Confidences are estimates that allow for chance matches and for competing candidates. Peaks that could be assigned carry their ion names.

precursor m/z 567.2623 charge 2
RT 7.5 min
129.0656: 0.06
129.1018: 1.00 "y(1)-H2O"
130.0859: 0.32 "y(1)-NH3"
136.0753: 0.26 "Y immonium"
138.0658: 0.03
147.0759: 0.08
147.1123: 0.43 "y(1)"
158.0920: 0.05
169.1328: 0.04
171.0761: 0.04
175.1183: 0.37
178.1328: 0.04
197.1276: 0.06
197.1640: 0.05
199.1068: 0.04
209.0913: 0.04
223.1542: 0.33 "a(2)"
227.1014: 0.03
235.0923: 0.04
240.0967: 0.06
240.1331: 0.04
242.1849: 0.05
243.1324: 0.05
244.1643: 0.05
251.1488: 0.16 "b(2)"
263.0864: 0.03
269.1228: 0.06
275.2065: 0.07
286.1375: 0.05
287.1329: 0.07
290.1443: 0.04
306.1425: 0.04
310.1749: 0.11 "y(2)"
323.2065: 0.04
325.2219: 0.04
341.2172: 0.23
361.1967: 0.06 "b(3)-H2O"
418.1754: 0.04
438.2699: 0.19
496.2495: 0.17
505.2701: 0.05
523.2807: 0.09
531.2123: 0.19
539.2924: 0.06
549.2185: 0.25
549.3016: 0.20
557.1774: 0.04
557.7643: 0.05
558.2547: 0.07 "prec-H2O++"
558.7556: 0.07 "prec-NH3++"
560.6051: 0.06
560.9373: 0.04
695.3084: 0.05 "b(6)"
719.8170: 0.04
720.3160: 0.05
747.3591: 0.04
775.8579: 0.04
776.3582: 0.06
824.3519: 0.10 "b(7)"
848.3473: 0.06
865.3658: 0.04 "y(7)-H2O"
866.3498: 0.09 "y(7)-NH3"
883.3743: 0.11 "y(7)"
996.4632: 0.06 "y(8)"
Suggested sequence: HIQSDNEYK, almost certain
PTMs: none | Molecular formula: C48H72N14O18 | Precursor mass error: -4.3 ppm | Intensity explained: 48% | Protein's organism: Mus musculus | Specificity: one end was not made by the enzyme | Stretches of unproven order: Q3-N6

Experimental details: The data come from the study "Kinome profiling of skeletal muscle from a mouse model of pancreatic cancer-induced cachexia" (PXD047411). Species: Mus musculus. Sample conditions: strain: C57BL/6J; material: quadriceps muscle; extract: multiplexed kinase inhibitor bead enrichment. Peptides were generated by digestion with trypsin. The instrument was Q Exactive HF, and the fragmentation method was HCD.